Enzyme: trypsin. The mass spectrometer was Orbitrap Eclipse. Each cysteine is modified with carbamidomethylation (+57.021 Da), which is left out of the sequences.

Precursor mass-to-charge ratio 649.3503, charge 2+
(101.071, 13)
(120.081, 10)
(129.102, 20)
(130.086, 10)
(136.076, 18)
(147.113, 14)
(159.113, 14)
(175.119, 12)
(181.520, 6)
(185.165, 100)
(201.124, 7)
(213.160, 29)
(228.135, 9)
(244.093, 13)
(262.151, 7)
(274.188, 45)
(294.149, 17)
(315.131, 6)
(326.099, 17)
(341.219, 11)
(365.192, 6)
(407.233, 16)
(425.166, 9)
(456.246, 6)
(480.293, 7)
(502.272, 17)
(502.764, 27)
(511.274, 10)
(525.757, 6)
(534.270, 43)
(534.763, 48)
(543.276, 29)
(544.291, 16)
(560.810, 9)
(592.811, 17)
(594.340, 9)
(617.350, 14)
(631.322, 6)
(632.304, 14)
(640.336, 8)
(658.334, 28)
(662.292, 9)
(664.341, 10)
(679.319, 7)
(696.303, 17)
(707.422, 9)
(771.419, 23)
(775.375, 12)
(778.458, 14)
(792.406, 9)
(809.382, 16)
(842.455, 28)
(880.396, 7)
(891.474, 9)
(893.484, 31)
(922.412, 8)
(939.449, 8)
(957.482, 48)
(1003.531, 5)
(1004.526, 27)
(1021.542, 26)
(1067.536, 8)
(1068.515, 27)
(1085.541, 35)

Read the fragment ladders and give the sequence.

In neutral form, the 2+ precursor at m/z 649.3503 has a mass of 1296.686 Da.

y series | from C-terminus | start H2O + H+ (19.018):
y1 147.113: +128.095 = K
y2 294.149: +147.036 = M(+15.99)
y3 407.233: +113.084 = L/I
y4 544.291: +137.058 = H
y5 658.334: +114.043 = N
y6 771.419: +113.085 = L/I
y7 842.455: +71.036 = A
y8 957.482: +115.027 = D
y9 1085.541: +128.059 = Q
Last y ion to whole peptide (MH+): 212.15 = a mass that would fit L/I + V

b ladder from the N-terminus, baseline proton = 1.007:
b2 213.160: +212.153 = a mass that would fit L/I + V
b3 341.219: +128.059 = Q
b4 456.246: +115.027 = D
b ion 891.474: +435.228 = residues not identified by this step
Interval from the last b ion to the full peptide (MH+ less H2O): 388.21 = residues not identified by this step

Putting the steps together: {212.153}QDALNHLM[Oxidation]K. This is not a full sequence. Each L may be isoleucine.

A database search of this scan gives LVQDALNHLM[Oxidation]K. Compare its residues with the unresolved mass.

LV weighs 212.152, for the gap of 212.153.
Calculated mass 1296.686 Da; observed 1296.686 Da.

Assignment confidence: 99%
Peak labels: {"147.113": "y1", "294.149": "y2", "407.233": "y3", "544.291": "y4", "658.334": "y5", "771.419": "y6", "842.455": "y7", "957.482": "y8", "1085.541": "y9", "543.276": "y9^2+", "592.811": "y10^2+", "213.160": "b2", "341.219": "b3", "456.246": "b4", "891.474": "b8", "129.102": "y1-18", "130.086": "y1-17", "480.293": "y4-64", "594.340": "y5-64", "707.422": "y6-64", "778.458": "y7-64", "893.484": "y8-64", "1021.542": "y9-64", "1067.536": "y9-18", "1068.515": "y9-17", "511.274": "y9-64^2+", "534.270": "y9-18^2+", "534.763": "y9-17^2+", "560.810": "y10-64^2+", "185.165": "a2", "617.350": "precursor-64^2+", "228.135": "int VQ", "244.093": "int QD", "315.131": "int QDA", "365.192": "int LNH", "101.071": "imm(Q)"}